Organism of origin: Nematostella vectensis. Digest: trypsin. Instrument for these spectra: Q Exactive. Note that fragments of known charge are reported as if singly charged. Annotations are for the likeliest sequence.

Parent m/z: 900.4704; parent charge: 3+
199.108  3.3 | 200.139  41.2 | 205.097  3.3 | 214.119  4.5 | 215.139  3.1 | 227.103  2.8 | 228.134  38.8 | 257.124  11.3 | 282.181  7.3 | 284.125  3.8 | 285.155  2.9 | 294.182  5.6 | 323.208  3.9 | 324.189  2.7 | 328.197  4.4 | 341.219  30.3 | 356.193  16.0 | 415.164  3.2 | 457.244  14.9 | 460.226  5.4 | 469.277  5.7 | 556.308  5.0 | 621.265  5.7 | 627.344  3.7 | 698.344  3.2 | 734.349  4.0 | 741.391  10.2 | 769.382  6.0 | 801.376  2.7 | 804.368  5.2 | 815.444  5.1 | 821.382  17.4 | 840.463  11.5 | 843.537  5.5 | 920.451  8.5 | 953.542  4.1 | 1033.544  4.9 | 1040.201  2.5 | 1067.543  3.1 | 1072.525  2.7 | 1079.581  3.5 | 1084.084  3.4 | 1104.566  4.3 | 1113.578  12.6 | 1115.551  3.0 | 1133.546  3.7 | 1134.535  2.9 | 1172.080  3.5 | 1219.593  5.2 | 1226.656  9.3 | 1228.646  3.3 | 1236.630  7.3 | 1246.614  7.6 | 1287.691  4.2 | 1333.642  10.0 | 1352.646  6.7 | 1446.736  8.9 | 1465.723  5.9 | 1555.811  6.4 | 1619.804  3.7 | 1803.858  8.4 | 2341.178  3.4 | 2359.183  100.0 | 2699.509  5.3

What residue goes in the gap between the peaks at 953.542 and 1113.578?
Difference 160.036, in line with cysteine (C) with carbamidomethylation (residue mass 160.031).

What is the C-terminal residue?
Lysine [K].

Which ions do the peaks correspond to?
294.18,y_2 +FK
457.24,y_3 +Y
556.31,y_4 +V
627.34,y_5 +A
741.39,y_6 +N
840.46,y_7 +V
953.54,y_8 +L
1113.58,y_9 +C[Carbamidomethyl]
1226.66,y_10 +L
1555.81,y_13 +DTI
2359.18,y_20
1236.63,y_21++ +I
228.13,b_2 +NL
341.22,b_3 +I
2341.18,y_20-H2O
323.21,b_3-H2O
324.19,b_3-NH3
200.14,a_2
199.11,int. PE-CO
214.12,int. VN
215.14,int. TI
227.10,int. PE
284.13,int. PEG
285.16,int. VNA
415.16,int. PEGM

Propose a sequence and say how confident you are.
NLIPEGMFNKDTILC[Carbamidomethyl]LVNAVYFK
Confidence: near certain
Lower-ranked matches: none found